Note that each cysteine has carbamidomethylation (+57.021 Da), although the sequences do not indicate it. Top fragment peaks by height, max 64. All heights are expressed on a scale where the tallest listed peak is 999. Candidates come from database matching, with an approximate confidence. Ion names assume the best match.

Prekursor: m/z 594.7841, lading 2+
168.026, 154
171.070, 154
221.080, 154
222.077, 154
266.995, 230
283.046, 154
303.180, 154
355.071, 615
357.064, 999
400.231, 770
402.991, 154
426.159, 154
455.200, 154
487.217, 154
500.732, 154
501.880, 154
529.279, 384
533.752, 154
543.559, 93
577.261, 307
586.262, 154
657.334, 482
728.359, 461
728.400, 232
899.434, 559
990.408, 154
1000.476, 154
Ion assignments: y3 303.180; y4 400.231; y5 529.279; y6 657.334; y7 728.359; y9 899.434; y10 1000.476; precursor-17^2 586.262
Candidate sequences:
1. STTGNAQEPAGR 99%
Modified residues: none; Share of listed intensity explained: 41%; Bonds covered: 7 of 11; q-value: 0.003; Observed mass: 1187.554 Da

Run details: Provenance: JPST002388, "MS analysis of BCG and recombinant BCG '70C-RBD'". Sample conditions: organism: Mycobacterium bovis BCG; medium: Sauton medium; extract: SDS-PAGE gel band, in-gel trypsin digest. Digestion enzyme: trypsin. Measured on TripleTOF 5600.